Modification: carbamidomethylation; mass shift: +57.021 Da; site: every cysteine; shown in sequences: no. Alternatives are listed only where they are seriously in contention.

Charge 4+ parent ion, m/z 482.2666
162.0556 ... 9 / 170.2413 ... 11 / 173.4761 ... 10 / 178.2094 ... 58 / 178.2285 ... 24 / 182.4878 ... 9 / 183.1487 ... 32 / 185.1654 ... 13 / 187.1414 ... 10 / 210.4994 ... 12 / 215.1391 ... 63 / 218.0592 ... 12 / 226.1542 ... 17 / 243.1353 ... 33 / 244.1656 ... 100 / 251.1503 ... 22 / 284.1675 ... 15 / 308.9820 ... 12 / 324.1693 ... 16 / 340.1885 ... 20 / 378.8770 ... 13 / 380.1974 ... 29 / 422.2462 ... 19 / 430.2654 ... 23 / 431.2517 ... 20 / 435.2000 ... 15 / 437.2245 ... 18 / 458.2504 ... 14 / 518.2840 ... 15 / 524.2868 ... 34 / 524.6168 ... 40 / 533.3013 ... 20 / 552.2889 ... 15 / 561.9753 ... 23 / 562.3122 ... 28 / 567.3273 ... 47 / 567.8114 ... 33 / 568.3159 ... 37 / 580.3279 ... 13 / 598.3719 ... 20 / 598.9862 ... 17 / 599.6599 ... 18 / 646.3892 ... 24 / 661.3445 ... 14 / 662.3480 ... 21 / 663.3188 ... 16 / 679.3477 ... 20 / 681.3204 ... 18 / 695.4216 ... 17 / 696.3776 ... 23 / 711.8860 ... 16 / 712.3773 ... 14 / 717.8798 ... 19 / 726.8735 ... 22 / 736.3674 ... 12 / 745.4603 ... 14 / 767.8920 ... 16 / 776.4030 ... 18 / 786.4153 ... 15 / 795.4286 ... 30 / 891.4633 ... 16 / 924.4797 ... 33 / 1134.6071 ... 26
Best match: IELHGK(+114.04)PIEVEHSVPK
Conf.: confident
Not ruled out: none in contention
Chemical formula: C86H140N24O26
Monoisotopic mass: 1925.0371 Da
Precursor error: +0.1 ppm
Species: Homo sapiens
Measured neutral mass: 1925.037 Da
Order not fixed by the main ion series: I1-E2, H4-K6, P7-I8, S13-V14, P15-K16
Annotation: 215.1391 = a2, 226.1542 = y2-H2O, 243.1353 = b2, 244.1656 = y2, 284.1675 = y5++, 324.1693 = internal-HSV, 340.1885 = internal-PIE, 378.8770 = y10+++, 430.2654 = y4, 437.2245 = internal-HGK(+114.04), 524.2868 = y13+++, 524.6168 = y13+++ isotope, 561.9753 = y14+++, 562.3122 = y14+++ isotope, 567.3273 = y5, 567.8114 = y10++, 568.3159 = y10++ isotope, 679.3477 = y6-NH3, 696.3776 = y6, 795.4286 = y7, 924.4797 = y8, 1134.6071 = y10

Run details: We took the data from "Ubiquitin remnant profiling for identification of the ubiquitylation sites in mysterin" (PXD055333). The biological source of the sample is Homo sapiens. The sample: strain: HEK293T; material: cells; genotype: mysterin RING finger and RZ finger mutant (H4014N/H4509A) overexpression; extract: K-ε-GG ubiquitin remnant peptide enrichment. Protein cleavage by trypsin. The instrument was Orbitrap Fusion Lumos, and the fragmentation method was HCD.